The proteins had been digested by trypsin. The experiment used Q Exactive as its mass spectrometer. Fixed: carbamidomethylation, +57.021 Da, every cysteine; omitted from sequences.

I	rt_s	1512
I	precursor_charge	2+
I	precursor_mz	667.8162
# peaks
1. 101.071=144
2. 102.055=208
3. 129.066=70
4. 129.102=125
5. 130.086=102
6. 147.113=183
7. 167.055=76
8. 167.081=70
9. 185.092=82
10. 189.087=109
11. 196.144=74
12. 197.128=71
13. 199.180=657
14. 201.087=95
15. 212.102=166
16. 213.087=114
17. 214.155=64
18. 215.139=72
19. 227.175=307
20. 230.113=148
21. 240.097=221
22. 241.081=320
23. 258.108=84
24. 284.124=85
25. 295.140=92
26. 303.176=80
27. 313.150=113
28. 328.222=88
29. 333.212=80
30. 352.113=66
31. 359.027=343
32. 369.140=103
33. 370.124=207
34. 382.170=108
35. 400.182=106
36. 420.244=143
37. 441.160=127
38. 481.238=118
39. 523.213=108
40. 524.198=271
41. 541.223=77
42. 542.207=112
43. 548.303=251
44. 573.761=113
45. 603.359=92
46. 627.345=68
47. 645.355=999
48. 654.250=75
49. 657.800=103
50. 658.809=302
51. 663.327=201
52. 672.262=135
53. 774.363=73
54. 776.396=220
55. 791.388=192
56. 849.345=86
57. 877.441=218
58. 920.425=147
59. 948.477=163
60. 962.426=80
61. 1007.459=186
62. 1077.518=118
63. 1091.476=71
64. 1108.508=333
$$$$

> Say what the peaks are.
147.113 y1 | 333.212 y3 | 548.303 y5 | 645.355 y6 | 776.396 y7 | 877.441 y8 | 948.477 y9 | 1077.518 y10 | 258.108 b2 | 129.102 y1-H2O | 130.086 y1-NH3 | 627.345 y6-H2O | 240.097 b2-H2O | 241.081 b2-NH3 | 369.140 b3-H2O | 370.124 b3-NH3 | 441.160 b4-NH3 | 541.223 b5-H2O | 542.207 b5-NH3 | 672.262 b6-H2O | 101.071 a1 | 230.113 a2 | 658.809 p-H2O(2+) | 167.081 int PS-H2O | 185.092 int PS | 201.087 int EA | 295.140 int PSQ-H2O | 313.150 int PSQ | 400.182 int PSQS | 102.055 immonium E

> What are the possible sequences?
QEEATMPSQSVK
Est. probability: 0.99
Apparently also in the isolation window: LLTSEQDGATTAK, charge 2, m/z 667.84; its peaks: 227.175 b2 | 328.222 b3 | 420.244 y4 | 663.327 y7 | 791.388 y8 | 920.425 y9 | 1007.459 y10 | 1108.508 y11